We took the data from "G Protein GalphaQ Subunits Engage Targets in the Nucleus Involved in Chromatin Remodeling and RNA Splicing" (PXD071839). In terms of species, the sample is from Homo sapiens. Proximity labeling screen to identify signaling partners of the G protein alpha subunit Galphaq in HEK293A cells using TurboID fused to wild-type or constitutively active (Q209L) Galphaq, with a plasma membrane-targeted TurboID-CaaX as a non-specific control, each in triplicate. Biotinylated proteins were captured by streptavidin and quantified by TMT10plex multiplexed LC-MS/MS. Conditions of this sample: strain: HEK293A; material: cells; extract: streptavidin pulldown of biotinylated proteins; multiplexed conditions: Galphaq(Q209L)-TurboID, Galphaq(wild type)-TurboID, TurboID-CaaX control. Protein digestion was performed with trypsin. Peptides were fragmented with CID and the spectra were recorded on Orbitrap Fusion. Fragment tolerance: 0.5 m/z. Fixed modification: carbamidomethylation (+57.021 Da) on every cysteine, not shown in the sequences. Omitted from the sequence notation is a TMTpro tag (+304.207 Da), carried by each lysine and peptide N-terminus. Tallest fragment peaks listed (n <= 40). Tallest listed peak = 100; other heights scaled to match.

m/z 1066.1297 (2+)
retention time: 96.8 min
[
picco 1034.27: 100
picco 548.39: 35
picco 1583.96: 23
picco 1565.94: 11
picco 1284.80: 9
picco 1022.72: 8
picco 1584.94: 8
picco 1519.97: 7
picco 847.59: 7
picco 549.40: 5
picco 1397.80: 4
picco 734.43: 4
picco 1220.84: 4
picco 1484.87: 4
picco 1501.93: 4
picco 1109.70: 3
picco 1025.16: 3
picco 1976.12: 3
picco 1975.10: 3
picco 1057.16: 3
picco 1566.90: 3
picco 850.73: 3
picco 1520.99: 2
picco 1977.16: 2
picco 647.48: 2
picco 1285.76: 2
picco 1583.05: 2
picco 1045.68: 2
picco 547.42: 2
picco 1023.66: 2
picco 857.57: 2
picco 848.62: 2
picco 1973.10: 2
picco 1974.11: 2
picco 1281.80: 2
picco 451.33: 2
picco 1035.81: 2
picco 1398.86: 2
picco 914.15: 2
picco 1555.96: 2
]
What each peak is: 451.33 y1 +K, 548.39 y2 +P, 647.48 y3 +V, 734.43 y4 +S, 847.59 y5 +I, 1109.70 y7 +M(ox)D, 850.73 b2 +IK, 1022.72 b4 +GD, 1284.80 b6 +M(ox)D, 1397.80 b7 +I, 1484.87 b8 +S, 1583.96 b9 +V, 1565.94 b9-H2O, 1057.16 precursor-H2O 2+, 549.40 y2 13C, 848.62 y5 13C, 1023.66 b4 13C, 1285.76 b6 13C, 1398.86 b7 13C, 1584.94 b9 13C
Possible identities: {"IKGDM(ox)DISVPK": 0.99}
Formula: C76[13C]21H166N16[15N]6O27S
Calculated monoisotopic mass: 2130.2540 Da
Intensity explained: 48%
Bonds covered: 7 of 10
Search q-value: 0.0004
Protein match: Neuroblast differentiation-associated protein AHNAK (AHNAK, Q09666)
Position in protein: 4533-4543
Measured neutral mass: 2130.245 Da
Residues the ladder does not order: I1-K2, G3-D4, M5-D6